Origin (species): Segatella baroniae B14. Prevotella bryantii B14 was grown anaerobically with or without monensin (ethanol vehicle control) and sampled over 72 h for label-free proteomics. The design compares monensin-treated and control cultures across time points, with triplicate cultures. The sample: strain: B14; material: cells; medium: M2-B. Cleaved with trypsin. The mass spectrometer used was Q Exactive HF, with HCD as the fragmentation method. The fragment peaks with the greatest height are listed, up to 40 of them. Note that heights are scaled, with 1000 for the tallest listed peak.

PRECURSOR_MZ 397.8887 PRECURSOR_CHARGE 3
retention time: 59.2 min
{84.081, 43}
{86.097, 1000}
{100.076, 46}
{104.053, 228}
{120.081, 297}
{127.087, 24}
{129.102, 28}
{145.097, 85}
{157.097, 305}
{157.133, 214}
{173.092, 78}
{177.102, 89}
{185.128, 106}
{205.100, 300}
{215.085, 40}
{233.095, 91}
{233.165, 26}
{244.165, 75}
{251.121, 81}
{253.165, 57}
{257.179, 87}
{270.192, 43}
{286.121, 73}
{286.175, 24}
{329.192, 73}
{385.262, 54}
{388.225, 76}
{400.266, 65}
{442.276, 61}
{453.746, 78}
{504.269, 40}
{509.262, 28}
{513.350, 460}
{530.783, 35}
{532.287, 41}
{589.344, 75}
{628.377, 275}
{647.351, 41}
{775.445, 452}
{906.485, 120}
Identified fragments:
244.165	y(2)+ +PK
400.266	y(3)+ +R
513.350	y(4)+ +L
257.179	y(4)++
628.377	y(5)+ +D
775.445	y(6)+ +F
388.225	y(6)++
906.485	y(7)+ +M
453.746	y(7)++
504.269	y(8)++ +T
185.128	b(2)+ +IA
286.175	b(3)+ +T
129.102	y(1)-H2O+
530.783	y(9)-H2O++
157.133	a(2)+
145.097	internal-AT-CO
173.092	internal-AT
205.100	internal-TM-CO
215.085	internal-TM-H2O
233.095	internal-TM
270.192	internal-LR
532.287	internal-FDLR
84.081	K-NH3 immonium
86.097	L/I immonium
104.053	M immonium
120.081	F immonium
Proposed peptides:
1. IATMFDLRPK (confidence 0.99)
Mods: none
Formula: C54H90N14O14S
Calculated mass: 1190.6482 Da
Mass error: -3.3 ppm
Share of listed intensity explained: 81%
Cleavages seen: 7 of 9
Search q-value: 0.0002